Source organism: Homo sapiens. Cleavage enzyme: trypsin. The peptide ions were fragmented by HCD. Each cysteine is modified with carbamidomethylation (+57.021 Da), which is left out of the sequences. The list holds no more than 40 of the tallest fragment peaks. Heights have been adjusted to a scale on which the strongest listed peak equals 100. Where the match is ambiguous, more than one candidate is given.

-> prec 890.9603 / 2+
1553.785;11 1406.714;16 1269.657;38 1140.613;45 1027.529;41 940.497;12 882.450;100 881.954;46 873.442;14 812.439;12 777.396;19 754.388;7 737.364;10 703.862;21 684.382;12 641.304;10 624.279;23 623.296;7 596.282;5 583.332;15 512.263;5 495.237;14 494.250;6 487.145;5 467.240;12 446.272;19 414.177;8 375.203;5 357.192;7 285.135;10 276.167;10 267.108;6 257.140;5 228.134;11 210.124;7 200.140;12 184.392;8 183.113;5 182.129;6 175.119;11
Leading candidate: QVFHELSQQTHGITR
ID confidence: 0.99
Mods: none
Elemental formula: C77H121N25O24
Intensity explained: 91%
Protein match: Mucin-16 (MUC16, Q8WXI7)
Organism: Homo sapiens
Residues whose order the peaks leave open: Q1-V2, G12-I13
Peak identities: 175.119 -> y1, 200.140 -> a2, 210.124 -> b2-H2O, 228.134 -> b2, 257.140 -> internal FH-CO, 267.108 -> internal HE, 276.167 -> y2, 285.135 -> internal FH, 357.192 -> b3-H2O, 375.203 -> b3, 414.177 -> internal FHE, 446.272 -> y4, 494.250 -> b4-H2O, 495.237 -> b4-NH3, 512.263 -> b4, 583.332 -> y5, 623.296 -> b5-H2O, 624.279 -> b5-NH3, 641.304 -> b5, 684.382 -> y6, 703.862 -> y12++, 737.364 -> b6-NH3, 754.388 -> b6, 777.396 -> y13++, 812.439 -> y7, 881.954 -> p-H2O++, 882.450 -> p-NH3++, 940.497 -> y8, 1027.529 -> y9, 1140.613 -> y10, 1269.657 -> y11, 1406.714 -> y12, 1553.785 -> y13